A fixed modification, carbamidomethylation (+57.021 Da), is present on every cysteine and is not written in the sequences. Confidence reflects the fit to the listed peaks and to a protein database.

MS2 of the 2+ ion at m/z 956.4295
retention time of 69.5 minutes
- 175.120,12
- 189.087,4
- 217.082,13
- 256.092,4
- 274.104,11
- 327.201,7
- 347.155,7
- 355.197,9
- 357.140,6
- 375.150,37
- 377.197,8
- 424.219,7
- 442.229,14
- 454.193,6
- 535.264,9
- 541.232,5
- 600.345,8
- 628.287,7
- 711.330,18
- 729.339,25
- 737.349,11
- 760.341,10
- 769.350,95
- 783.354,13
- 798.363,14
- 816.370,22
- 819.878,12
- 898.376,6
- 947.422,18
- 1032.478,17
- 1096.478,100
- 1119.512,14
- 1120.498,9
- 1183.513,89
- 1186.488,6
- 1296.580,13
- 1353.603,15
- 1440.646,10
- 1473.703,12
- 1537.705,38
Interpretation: ASDTPSGLSPTDTM[+15.9949]GTAMR - 0.99
Modified residues: oxidation on M14
Elemental formula: C75H126N22O32S2
Share of listed intensity explained: 94%
Protein: RNA polymerase II-associated protein 1 (RPAP1, Q9BWH6)
Measured neutral mass: 1910.844 Da
Stretches of unproven order: A1-D3, P10-T11, T13-M14, G15-T16, A17-M18
Assignments: y1 at 175.120, y3 at 377.197, y5 at 535.264, y7 at 783.354, y8 at 898.376, y10 at 1096.478, y11 at 1183.513, y12 at 1296.580, y13 at 1353.603, y14 at 1440.646, y15 at 1537.705, y15²⁺ at 769.350, y16²⁺ at 819.878, b3 at 274.104, b4 at 375.150, b8 at 729.339, b9 at 816.370, y10-CH4SO at 1032.478, y11-CH4SO at 1119.512, y15-CH4SO at 1473.703, y15-CH4SO²⁺ at 737.349, y15-H2O²⁺ at 760.341, b3-H2O at 256.092, b4-H2O at 357.140, b5-H2O at 454.193, b6-H2O at 541.232, b8-H2O at 711.330, b9-H2O at 798.363, a4 at 347.155, precursor-H2O²⁺ at 947.422, int. DT-CO at 189.087, int. DT at 217.082, int. PSGL at 355.197, int. PSGLS at 442.229

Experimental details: The sample under study is from Homo sapiens. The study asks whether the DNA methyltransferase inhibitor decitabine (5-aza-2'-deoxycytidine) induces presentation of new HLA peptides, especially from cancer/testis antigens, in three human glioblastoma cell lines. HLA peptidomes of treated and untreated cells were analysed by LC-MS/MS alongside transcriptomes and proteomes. Conditions of this sample: material: glioblastoma cell line cells. Fragmentation | HCD.